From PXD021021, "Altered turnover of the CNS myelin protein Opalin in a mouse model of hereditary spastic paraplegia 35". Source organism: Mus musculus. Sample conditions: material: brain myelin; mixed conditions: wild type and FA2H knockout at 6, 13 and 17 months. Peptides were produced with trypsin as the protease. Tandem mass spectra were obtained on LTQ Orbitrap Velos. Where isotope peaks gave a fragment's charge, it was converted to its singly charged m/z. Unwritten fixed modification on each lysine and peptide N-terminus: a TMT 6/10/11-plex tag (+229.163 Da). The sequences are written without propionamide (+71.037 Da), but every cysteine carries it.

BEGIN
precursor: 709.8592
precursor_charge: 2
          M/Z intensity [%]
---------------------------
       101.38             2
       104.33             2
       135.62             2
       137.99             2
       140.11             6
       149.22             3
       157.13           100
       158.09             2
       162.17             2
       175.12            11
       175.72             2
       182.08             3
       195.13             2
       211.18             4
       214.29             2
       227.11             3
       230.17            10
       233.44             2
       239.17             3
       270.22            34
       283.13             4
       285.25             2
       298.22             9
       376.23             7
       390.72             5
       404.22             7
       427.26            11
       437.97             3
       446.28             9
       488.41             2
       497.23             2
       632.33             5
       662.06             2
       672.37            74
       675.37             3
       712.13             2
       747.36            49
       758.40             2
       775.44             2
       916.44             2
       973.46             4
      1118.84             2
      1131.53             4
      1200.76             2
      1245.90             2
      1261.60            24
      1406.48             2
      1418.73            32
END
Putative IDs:
* CVEDPETGLR (99%)
Modifications: only the fixed ones; Molecular formula: C56[13C]4H100N15[15N]O21S; Matched intensity: 46%; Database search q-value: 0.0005; Protein match: Plectin (Plec, Q9QXS1); Protein's organism: Mus musculus; Order taken from the database: P5-E6, T7-G8
Assigned peaks:
mz,ion
672.37,y(6)+
747.36,b(4)+
1418.73,p+
175.12,y(1)+
230.17,tag ion
446.28,y(4)+
404.22,b(1)+
376.23,a(1)+
632.33,b(3)+
973.46,b(6)+
1131.53,b(8)+
916.44,y(8)+
158.09,y(1)-NH3+